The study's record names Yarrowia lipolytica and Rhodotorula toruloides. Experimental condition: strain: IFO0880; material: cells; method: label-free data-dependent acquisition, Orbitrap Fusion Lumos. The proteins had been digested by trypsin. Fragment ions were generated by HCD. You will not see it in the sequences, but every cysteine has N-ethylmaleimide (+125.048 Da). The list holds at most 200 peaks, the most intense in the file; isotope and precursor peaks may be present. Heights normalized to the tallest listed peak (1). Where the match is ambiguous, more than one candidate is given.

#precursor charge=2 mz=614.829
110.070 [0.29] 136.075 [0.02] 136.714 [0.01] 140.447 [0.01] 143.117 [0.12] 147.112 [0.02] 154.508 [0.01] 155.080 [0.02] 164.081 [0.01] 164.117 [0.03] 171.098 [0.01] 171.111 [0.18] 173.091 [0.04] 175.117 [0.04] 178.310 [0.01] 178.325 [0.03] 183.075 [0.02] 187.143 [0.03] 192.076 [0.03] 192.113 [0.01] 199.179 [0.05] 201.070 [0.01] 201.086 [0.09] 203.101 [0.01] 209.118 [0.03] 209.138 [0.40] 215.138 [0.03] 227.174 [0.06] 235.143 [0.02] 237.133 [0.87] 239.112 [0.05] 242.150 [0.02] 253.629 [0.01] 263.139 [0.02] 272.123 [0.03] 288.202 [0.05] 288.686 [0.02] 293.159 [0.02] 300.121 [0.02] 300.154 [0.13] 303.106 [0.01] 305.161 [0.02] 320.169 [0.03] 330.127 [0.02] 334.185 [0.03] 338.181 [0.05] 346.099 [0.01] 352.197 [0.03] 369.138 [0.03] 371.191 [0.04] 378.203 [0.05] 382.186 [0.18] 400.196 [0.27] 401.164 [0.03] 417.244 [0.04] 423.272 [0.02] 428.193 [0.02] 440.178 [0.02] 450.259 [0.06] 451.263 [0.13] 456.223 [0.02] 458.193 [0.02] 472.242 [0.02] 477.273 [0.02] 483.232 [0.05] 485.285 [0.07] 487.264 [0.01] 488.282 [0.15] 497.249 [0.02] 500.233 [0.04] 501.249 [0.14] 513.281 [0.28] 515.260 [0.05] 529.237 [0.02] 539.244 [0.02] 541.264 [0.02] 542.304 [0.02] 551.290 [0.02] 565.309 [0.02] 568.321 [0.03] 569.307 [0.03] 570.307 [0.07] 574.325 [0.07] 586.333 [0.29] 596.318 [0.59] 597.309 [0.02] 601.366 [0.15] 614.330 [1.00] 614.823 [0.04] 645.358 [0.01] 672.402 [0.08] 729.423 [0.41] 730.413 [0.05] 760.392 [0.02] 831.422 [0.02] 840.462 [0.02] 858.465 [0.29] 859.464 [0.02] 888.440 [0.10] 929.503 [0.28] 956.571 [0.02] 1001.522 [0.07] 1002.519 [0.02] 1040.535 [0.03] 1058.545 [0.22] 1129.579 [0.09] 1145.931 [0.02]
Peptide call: VAEAEGALAELR
ID confidence: near certain, 99%
Mods: none
Formula: C52H89N15O19
Bonds covered: 11 of 11
Precursor neutral mass: 1227.643 Da
Residues the ladder does not order: none
Explained peaks: 143.117 is a2 | 171.111 is b2 | 175.117 is y1 | 242.150 is internal GAL | 272.123 is internal AEA | 288.202 is y2 | 300.154 is b3 | 330.127 is internal EAE | 371.191 is b4 | 401.164 is internal AEAE | 417.244 is y3 | 472.242 is a5 | 488.282 is y4 | 500.233 is b5 | 539.244 is b6-H2O | 601.366 is y5 | 672.402 is y6 | 729.423 is y7 | 840.462 is y8-H2O | 858.465 is y8 | 859.464 is y8 13C | 929.503 is y9 | 1040.535 is y10-H2O | 1058.545 is y10 | 1129.579 is y11
Further peaks fit a co-eluting peptide: LLIGADGASSPVK [z=2] - 147.112 is y1 | 227.174 is b2 | 645.358 is y7 | 831.422 is y9 | 888.440 is y10 | 1001.522 is y11